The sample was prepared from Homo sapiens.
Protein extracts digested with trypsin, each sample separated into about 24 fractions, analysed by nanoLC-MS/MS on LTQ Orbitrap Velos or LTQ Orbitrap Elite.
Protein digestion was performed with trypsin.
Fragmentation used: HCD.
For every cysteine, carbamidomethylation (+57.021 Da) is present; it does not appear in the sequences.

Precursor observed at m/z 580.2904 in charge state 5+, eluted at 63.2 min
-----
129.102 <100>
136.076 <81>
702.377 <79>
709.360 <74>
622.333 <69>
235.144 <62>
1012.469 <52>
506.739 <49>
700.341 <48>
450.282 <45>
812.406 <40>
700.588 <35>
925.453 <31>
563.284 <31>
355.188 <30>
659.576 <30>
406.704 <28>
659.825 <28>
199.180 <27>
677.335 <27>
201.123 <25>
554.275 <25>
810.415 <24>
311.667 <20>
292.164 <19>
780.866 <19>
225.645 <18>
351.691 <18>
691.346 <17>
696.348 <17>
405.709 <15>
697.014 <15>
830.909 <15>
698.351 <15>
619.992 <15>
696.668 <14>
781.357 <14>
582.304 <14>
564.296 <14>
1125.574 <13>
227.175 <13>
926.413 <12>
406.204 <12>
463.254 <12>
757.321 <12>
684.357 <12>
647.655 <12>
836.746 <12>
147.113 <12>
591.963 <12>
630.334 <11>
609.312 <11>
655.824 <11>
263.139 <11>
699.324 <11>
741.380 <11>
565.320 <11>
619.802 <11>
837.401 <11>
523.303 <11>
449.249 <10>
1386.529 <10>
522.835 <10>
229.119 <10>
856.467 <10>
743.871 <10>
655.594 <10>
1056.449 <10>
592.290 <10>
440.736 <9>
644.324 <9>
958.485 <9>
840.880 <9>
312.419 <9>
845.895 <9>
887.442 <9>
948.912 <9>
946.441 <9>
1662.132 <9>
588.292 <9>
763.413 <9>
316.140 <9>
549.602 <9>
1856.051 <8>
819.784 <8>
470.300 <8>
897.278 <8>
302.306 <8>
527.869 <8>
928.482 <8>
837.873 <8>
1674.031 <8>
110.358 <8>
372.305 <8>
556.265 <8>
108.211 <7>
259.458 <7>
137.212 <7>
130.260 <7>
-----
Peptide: VYKEM[Oxidation]YKTDLEKDIISDTSGDFRK
Chance of being right: 99%
PTMs: oxidation on M5 | Chemical formula: C127H201N31O44S | Calculated mass: 2896.4164 Da | Mass error: -0.3 ppm | Explained intensity: 52% | Cleavages seen: 14 of 23 | Observed mass: 2896.416 Da | Residues the ladder does not order: V1-Y2, K3-K7, T8-L10, D13-I14, F22-R23
Marked peaks:
129.10  y1-H2O
136.08  immonium Y
147.11  y1
199.18  int II-CO
201.12  int IS
225.65  y3 2+
227.18  int II
229.12  int DL
235.14  a2
263.14  b2
292.16  int YK
311.67  y5 2+
355.19  y6 2+
405.71  y7 2+
450.28  y3
470.30  int KDII
506.74  y9 2+
527.87  y22 5+
554.28  y10-H2O 2+
563.28  y10 2+
565.32  y4
622.33  y5
644.32  b10 2+
677.34  y12 2+
691.35  y6-H2O
696.67  b17 3+
709.36  y6
741.38  y13 2+
810.42  y7
925.45  y8
958.49  b7
1012.47  y9
1125.57  y10